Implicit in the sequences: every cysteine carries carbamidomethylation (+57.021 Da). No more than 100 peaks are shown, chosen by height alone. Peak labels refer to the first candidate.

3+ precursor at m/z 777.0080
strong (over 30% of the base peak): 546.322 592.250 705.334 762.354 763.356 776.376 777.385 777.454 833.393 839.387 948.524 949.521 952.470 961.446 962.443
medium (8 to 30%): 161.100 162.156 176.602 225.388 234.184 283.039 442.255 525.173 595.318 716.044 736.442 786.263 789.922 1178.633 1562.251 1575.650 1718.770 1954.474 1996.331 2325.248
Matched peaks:
y5: 592.25
y6: 705.33
y7: 762.35
y7 isotope: 763.36
y8: 833.39
y9: 961.45
y9 isotope: 962.44
Proposed peptides:
* VRENEMCTNSFQAGIGACER 0.90
PTMs: only the fixed ones | Theoretical neutral mass: 2328.0045 Da | Precursor error: -1.0 ppm | Explained intensity: 33% | Bonds covered: 5 of 19 | Neutral mass: 2328.002 Da | Stretches of unproven order: V1-F11, G16-R20

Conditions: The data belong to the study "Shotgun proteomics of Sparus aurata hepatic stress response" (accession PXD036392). Sample organism: Sparus aurata. Sample details: material: liver; trial: net handling; time: 45 days. The proteins underwent trypsin digestion. The instrument used was Q Exactive.